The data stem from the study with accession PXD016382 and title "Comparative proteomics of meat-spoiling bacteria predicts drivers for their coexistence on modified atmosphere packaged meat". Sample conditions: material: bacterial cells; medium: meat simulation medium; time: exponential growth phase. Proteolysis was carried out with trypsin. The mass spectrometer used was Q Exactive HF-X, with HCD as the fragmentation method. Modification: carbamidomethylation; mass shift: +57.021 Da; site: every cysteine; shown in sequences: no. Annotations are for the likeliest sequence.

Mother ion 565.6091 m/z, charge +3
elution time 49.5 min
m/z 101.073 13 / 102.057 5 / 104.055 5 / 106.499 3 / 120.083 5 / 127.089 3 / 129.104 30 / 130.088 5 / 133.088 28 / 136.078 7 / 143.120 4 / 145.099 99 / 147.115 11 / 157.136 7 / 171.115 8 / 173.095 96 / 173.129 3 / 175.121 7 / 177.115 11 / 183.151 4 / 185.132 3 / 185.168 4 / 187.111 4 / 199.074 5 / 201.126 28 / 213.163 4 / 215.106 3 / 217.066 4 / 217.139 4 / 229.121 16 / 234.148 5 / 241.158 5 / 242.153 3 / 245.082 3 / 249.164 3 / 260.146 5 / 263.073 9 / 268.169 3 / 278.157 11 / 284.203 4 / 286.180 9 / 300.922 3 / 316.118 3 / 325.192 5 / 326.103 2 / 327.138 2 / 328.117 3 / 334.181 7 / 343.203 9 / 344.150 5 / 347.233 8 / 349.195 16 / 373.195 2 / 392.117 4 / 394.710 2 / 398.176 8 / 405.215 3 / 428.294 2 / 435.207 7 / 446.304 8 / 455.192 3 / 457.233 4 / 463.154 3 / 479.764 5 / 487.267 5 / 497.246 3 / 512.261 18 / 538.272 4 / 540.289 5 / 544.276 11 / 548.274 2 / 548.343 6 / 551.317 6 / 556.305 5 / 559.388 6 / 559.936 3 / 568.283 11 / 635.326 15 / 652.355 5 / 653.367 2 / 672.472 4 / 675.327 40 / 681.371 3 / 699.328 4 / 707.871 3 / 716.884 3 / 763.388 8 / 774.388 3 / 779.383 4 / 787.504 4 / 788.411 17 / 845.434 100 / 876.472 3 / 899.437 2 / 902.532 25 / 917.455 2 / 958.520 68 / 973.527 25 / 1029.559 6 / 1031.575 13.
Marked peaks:
m/z 175.121: y1
m/z 435.207: y3
m/z 635.326: y5
m/z 763.388: y6
m/z 876.472: y7
m/z 973.527: y8
m/z 487.267: y8^2
m/z 551.317: y9^2
m/z 652.355: y11^2
m/z 716.884: y12^2
m/z 774.388: y13^2
m/z 263.073: b2
m/z 392.117: b3
m/z 463.154: b4
m/z 373.195: y6-H2O^2
m/z 707.871: y12-H2O^2
m/z 199.074: b2-CH4SO
m/z 328.117: b3-CH4SO
m/z 544.276: p-CH4SO^3
m/z 559.936: p-NH3^3
m/z 101.073: immonium Q
m/z 102.057: immonium E
m/z 104.055: immonium M
Match: M(ox)DEAMKPLQSLMER, probable, 90%
Mods: oxidation on M1
Chemical formula: C69H119N19O24S3
Backbone bonds with an ion: 11 of 13
From protein: Aminopeptidase (BTBSAS_200005, A0A1D2L015)
Residues: 168-181
Order taken from the database: S10-L11, M12-E13
Probably mixed in: TALGIYYAMK/2 at m/z 565.81, with y1 147.115, b2 173.095, y2 278.157, b3 286.180, b4 343.203, y3 349.195, y4 512.261, y5 675.327, y6 788.411, y7 845.434, y8 958.520, y9 1029.559